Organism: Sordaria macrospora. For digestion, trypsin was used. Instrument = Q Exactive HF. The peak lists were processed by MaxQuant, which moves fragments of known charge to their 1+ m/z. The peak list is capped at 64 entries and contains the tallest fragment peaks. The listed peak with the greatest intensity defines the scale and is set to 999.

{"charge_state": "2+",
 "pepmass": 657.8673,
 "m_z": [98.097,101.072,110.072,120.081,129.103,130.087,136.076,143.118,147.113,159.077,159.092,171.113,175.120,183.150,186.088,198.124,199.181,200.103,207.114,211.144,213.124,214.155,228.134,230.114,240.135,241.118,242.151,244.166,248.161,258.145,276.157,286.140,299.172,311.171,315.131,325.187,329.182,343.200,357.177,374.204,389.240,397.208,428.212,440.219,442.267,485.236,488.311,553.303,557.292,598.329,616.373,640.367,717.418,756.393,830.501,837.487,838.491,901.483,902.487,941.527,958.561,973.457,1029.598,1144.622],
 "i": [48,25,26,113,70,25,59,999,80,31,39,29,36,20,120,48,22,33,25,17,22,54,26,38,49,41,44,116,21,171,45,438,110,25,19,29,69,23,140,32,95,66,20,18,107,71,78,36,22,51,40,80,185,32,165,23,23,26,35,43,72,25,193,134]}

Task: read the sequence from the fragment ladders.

Precursor record: m/z 657.8673 | charge 2+ | neutral mass 1313.720 Da.

We read the y series from the C-terminus, starting from water plus a proton (19.018):
y1 147.113: +128.095 = K
y2 276.157: +129.044 = E
y3 389.240: +113.083 = L/I
y4 488.311: +99.071 = V
y5 616.373: +128.062 = Q
y6 717.418: +101.045 = T
y7 830.501: +113.083 = L/I
y8 958.561: +128.060 = Q
y9 1029.598: +71.037 = A
y10 1144.622: +115.024 = D
From the final y ion to the full peptide (MH+): 170.11 = L/I with the terminal +57.02

b ions in order from the N-terminus, measured from a proton (1.007):
b1 171.113: +170.106 = L/I with the terminal +57.02
b2 286.140: +115.027 = D
b3 357.177: +71.037 = A
b4 485.236: +128.059 = Q
b5 598.329: +113.093 = L/I

The peptide (+57.02)-LDAQLTQVLEK is the match, with a theoretical mass of 1313.719 Da. The steps do not tell L from I, so the letters chosen there are not shown by the ladders.

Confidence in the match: 0.85
Assigned peaks: 143.118 = a1; 286.140 = b2; 1029.598 = y9; 717.418 = y6; 258.145 = a2; 830.501 = y7; 357.177 = b3; 1144.622 = y10; 442.267 = int LTQV; 389.240 = y3; 147.113 = y1; 488.311 = y4; 958.561 = y8; 485.236 = b4; 129.103 = y1-H2O; 329.182 = a3; 214.155 = int QL-CO; 598.329 = b5; 276.157 = y2; 242.151 = int QL; 941.527 = y8-NH3; 616.373 = y5; 230.114 = int TQ; 200.103 = int AQ; 325.187 = int QLT-H2O; 171.113 = b1; 228.134 = int QV; 101.072 = imm(Q); 130.087 = y1-NH3; 343.200 = int QLT; 428.212 = int DAQL; 315.131 = int DAQ